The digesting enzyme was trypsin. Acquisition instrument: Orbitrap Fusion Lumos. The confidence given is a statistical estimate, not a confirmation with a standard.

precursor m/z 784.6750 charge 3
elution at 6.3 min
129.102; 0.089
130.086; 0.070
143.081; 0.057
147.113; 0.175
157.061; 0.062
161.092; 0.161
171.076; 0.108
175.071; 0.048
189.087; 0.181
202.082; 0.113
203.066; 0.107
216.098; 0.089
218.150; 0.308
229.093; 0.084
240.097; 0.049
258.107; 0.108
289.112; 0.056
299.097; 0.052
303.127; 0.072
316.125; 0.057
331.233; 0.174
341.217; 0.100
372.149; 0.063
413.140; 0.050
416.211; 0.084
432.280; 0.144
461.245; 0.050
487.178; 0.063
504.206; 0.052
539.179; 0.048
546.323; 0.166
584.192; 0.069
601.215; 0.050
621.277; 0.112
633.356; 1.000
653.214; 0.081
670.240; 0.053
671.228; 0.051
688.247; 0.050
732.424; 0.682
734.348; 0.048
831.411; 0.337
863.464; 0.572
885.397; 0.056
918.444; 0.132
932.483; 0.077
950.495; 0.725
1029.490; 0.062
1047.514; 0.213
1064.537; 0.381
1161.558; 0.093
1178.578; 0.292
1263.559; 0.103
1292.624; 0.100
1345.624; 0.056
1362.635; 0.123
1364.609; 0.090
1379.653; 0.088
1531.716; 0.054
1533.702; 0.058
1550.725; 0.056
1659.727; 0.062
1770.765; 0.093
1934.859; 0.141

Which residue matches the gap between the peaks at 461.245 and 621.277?
Measured gap 160.032 versus residue mass 160.031: a match to cysteine (C) with carbamidomethylation.

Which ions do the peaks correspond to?
175.071 = a2; 203.066 = b2; 416.211 = y7++; 461.245 = y4; 621.277 = y5; 831.411 = y7; 885.397 = y16-H2O++; 918.444 = y8; 1029.490 = y9-NH3; 1263.559 = y11; 1364.609 = y12; 1659.727 = y15; 1770.765 = y16-NH3; 1934.859 = y17

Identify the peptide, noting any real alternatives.
SDSQFQASHTGC[Carbamidomethyl]QSPLC[Carbamidomethyl]SAQR
Conf.: almost certain
Probable co-eluting peptide: TSSNNNSMVSNTLAK (2+, m/z 784.37): 147.113 = y1; 189.087 = b2; 218.150 = y2; 331.233 = y3; 432.280 = y4; 504.206 = b5; 546.323 = y5; 633.356 = y6; 732.424 = y7; 863.464 = y8; 950.495 = y9; 1064.537 = y10; 1178.578 = y11; 1292.624 = y12; 1379.653 = y13